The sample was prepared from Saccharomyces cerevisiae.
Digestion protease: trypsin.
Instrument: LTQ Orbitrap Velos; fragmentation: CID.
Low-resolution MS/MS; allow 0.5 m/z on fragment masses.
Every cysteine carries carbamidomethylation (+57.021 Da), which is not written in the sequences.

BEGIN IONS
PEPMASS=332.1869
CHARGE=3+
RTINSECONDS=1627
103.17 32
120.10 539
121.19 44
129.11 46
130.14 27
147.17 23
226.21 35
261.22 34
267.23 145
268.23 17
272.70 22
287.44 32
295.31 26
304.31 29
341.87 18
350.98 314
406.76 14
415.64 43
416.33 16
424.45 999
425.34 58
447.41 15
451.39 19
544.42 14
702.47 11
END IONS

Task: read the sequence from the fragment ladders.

Charge 3+ and m/z 332.1869 put the neutral mass of the precursor at 993.539 Da.

Reading the y ions from the C-terminus, with water plus a proton (19.018) as the start:
y1 147.17: +128.15 = K/Q
y2 261.22: +114.05 = N
y 447.41: +186.19 = perhaps W, or A + D, or E + G, or S + V (order unknown)
y 544.42: +97.01 = P
Delta mass, final y ion to intact peptide (MH+): 450.13 = residues not identified by this step

Beginning at a proton (1.007), read the b ions from the N-terminus:
b2 295.31: +294.30 = perhaps F + F, or F + M(+15.99), or M + Y, or M(+15.99) + M(+15.99) (order unknown)
b3 451.39: +156.08 = R

That gives <gap 294.30>RP<gap 186.19>N(K/Q); these steps do not settle the rest.

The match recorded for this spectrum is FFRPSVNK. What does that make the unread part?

Gap 294.30 -> FF (294.137)
Gap 186.19 -> SV (186.100)
The whole peptide comes to 993.540 Da, against 993.539 measured.

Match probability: 99%
Explained peaks: y1 (147.17) | y2 (261.22) | y4 (447.41) | y5 (544.42) | y5++ (272.70) | y6++ (350.98) | y7++ (424.45) | b2 (295.31) | b3 (451.39) | b3++ (226.21) | a2 (267.23) | immonium F (120.10)